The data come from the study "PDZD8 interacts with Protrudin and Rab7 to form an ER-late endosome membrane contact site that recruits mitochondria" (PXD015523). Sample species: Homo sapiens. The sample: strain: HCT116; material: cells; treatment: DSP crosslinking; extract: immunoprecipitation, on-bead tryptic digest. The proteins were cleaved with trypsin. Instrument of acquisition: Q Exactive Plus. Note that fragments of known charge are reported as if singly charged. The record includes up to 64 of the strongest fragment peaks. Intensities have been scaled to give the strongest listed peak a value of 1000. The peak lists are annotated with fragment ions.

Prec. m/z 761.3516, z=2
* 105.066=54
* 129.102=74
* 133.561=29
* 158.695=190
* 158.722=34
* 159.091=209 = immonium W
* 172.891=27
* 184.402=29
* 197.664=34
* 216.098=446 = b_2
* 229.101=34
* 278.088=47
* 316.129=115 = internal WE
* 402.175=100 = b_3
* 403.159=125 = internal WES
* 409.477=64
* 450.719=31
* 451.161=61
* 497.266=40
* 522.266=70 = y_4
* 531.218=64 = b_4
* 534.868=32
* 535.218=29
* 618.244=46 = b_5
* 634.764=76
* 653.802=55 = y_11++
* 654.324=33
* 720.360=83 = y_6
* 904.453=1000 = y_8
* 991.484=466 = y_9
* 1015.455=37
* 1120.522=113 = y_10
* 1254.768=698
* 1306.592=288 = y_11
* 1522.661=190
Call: SQWESPSPTPSYR
Assignment confidence: 99%
PTMs: none
Molecular formula: C67H96N18O23
Theoretical neutral mass: 1520.6896 Da
Precursor error: -0.6 ppm
Explained intensity: 63%
From protein: Pre-mRNA-splicing factor ATP-dependent RNA helicase PRP16 (DHX38, Q92620)
Organism: Homo sapiens
Observed mass: 1520.689 Da